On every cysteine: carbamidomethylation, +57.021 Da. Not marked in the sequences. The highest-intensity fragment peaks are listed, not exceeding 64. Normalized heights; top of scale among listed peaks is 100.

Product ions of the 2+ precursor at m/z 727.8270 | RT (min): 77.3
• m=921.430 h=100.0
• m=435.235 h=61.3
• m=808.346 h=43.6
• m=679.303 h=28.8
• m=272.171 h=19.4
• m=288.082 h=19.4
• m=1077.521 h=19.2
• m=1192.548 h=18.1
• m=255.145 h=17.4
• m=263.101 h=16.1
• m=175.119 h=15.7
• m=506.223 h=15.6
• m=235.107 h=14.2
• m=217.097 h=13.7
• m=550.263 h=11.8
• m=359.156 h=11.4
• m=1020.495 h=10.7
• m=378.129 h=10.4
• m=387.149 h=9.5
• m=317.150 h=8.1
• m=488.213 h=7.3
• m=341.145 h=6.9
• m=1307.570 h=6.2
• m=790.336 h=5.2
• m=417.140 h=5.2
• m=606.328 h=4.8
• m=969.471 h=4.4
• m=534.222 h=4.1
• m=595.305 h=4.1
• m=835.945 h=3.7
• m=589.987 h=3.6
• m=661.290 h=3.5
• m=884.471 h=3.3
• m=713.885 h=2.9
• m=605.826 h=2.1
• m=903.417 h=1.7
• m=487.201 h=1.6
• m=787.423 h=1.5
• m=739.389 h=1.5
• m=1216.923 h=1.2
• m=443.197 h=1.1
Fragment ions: y1 (175.119) | y2 (272.171) | y3 (435.235) | y4 (550.263) | y5 (679.303) | y6 (808.346) | y7 (921.430) | y8 (1020.495) | y9 (1077.521) | y10 (1192.548) | y11 (1307.570) | b2 (263.101) | b3 (378.129) | b5 (534.222) | y2-NH3 (255.145) | y5-H2O (661.290) | y6-H2O (790.336) | y7-H2O (903.417) | b4-H2O (417.140) | a2 (235.107) | a5 (506.223) | DDG internal (288.082) | DDGV internal (387.149) | LEED internal (487.201)
Peptide call: FDDGVLEEDYPR
How sure: almost certain
Modified residues: none; Calculated monoisotopic mass: 1453.6361 Da; Source protein: Vitronectin (LOC106581031, A0A1S3NSE7); Protein positions: 315-326; Stretches of unproven order: none

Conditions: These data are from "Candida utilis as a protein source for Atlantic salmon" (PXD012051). Sample source (organism): Salmo salar. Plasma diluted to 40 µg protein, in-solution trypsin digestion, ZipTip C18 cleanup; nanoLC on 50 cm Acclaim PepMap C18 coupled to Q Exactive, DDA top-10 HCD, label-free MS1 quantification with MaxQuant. Recorded for this sample: material: blood plasma. Digest: trypsin. Recorded on Q Exactive.